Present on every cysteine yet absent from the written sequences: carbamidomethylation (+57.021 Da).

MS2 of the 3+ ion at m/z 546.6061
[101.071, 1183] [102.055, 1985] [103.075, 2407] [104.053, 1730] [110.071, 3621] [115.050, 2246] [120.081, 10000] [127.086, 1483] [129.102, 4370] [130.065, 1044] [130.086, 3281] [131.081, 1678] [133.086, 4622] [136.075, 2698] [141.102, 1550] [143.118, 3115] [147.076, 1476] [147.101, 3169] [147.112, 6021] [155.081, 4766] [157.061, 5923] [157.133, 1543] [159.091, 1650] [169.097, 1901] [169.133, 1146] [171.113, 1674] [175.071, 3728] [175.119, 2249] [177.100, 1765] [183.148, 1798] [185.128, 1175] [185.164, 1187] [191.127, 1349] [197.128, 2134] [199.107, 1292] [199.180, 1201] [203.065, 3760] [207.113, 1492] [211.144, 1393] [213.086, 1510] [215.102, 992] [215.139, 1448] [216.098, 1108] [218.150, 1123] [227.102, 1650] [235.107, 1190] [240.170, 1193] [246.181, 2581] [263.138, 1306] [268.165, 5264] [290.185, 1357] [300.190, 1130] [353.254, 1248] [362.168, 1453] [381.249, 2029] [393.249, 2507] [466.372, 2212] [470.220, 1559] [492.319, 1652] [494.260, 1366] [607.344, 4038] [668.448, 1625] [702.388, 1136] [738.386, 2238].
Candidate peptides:
- SDPGLLTN(+0.98)TMDVFVK, 0.99
PTMs: deamidation on N8; Calculated monoisotopic mass: 1636.8018 Da; Precursor mass error: -3.3 ppm; Share of listed intensity explained: 40%; Bonds covered: 8 of 14; Protein: DNA-dependent protein kinase catalytic subunit (PRKDC, P78527); Position in protein: 3993-4007; Taxon: Homo sapiens; Neutral mass: 1636.796 Da; Order not fixed by the main ion series: S1-D2, P3-L5, L6-T9
Annotated peaks: 147.11 -> y1, 246.18 -> y2, 393.25 -> y3, 197.13 -> y3++, 492.32 -> y4, 607.34 -> y5, 738.39 -> y6, 203.07 -> b2, 470.22 -> b5, 129.10 -> y1-H2O, 130.09 -> y1-NH3, 175.07 -> a2, 268.17 -> int(PGL), 362.17 -> int(DVF), 381.25 -> int(PGLL), 104.05 -> imm(M), 120.08 -> imm(F)

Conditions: Sampled organism(s): Homo sapiens. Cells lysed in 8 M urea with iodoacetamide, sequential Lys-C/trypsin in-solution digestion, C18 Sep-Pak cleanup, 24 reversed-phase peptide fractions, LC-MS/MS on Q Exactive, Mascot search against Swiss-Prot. Conditions of this sample: run type: fraction series; strain: HCCLM3; material: cells; health: hepatocellular carcinoma; method: Q Exactive, data-dependent LC-MS/MS. Fragmentation = HCD.